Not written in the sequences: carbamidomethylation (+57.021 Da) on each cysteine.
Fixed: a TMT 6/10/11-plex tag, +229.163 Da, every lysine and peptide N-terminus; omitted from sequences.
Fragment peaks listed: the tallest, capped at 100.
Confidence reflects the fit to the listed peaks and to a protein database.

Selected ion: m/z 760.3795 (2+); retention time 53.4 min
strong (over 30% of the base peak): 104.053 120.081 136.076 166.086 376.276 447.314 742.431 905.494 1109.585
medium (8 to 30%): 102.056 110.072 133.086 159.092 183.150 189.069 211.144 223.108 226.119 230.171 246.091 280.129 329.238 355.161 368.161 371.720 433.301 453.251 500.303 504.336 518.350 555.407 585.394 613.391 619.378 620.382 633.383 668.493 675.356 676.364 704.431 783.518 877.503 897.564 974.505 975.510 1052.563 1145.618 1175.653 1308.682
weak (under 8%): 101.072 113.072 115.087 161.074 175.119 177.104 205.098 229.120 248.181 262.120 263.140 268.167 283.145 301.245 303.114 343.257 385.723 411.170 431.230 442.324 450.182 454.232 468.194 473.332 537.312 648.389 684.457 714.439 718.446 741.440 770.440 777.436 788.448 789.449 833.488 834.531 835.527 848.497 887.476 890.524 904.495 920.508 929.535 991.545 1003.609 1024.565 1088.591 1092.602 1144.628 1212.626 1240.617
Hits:
1. VGNIEYFGMGGF (0.99)
Modified residues: only the fixed ones
Theoretical neutral mass: 1518.7380 Da
Error: +4.2 ppm
Intensity explained: 53%
Bonds covered: 10 of 11
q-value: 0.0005
Protein's organism: Rattus norvegicus
Precursor neutral mass: 1518.744 Da
Specificity: one end was not made by the enzyme
Fragment annotation:
102.056	immonium E
104.053	immonium M
120.081	immonium F
136.076	immonium Y
161.074	int. GM-CO
166.086	y1
189.069	int. GM
205.098	y2-H2O
223.108	y2
230.171	intact tag
246.091	int. GMG
262.120	y3-H2O
280.129	y3
301.245	a1
303.114	int. GMGG
329.238	b1
368.161	int. YFG
411.170	y4
468.194	y5
500.303	b3
585.394	a4
613.391	b4
714.439	a5
742.431	b5
877.503	a6
887.476	b6-H2O
905.494	b6
1024.565	a7
1052.563	b7
1109.585	b8
1212.626	a9
1240.617	b9

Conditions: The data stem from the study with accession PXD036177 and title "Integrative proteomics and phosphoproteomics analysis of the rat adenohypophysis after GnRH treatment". Origin (species): Rattus norvegicus. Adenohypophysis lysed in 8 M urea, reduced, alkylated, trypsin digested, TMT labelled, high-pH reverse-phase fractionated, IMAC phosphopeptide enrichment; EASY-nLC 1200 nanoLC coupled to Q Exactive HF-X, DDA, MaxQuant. Sample details: material: adenohypophysis; multiplexed conditions: negative control and GnRH (gonadorelin) treated. Proteolytic enzyme: trypsin. Fragmentation method: HCD.